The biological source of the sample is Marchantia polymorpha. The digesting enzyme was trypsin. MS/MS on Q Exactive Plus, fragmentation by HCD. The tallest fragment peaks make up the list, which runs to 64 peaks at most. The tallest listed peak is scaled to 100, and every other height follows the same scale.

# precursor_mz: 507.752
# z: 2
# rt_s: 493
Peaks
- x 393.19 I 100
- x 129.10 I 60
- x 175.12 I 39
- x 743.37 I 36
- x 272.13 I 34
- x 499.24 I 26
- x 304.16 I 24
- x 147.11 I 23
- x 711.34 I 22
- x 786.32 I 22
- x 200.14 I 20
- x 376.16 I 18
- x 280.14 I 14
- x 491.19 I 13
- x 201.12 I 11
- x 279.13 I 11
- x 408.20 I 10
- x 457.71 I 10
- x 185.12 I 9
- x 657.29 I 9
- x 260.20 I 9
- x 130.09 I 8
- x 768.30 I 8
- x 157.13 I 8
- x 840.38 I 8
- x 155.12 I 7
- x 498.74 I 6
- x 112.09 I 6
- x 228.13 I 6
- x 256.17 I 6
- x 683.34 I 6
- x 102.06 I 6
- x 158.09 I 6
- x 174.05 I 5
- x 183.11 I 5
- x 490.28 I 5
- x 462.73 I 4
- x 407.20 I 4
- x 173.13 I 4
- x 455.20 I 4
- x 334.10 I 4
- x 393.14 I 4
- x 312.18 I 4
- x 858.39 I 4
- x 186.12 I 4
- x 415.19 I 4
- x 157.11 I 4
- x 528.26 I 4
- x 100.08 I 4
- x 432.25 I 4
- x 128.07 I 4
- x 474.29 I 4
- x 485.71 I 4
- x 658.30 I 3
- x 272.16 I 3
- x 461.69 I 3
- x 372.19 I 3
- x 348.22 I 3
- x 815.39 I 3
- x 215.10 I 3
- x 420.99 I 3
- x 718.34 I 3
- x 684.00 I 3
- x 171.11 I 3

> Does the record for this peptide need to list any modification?
No modifications to list.

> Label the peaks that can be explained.
y1 at 175.12, y2 at 304.16, y7 at 743.37, y7^2 at 372.19, y8 at 858.39, b2 at 272.13, b7 at 711.34, b8 at 840.38, y1-18 at 157.11, y1-17 at 158.09, y3-18 at 415.19, a7 at 683.34, parent-18^2 at 498.74, parent-17^2 at 499.24, E immonium at 102.06, R-17 immonium at 112.09

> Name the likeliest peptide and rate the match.
RDPVGGEER
Estimated probability: 95%

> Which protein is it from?
Btz domain-containing protein (AXG93_4225s1220, A0A176WRT0), residues 49 to 57.

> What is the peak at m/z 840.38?
The ion at m/z 840.38 is b8, corresponding to the first 8 residues (RDPVGGEE), charge 1+.

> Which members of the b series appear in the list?
b2, b7 and b8.

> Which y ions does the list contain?
y1, y2, y7 and y8.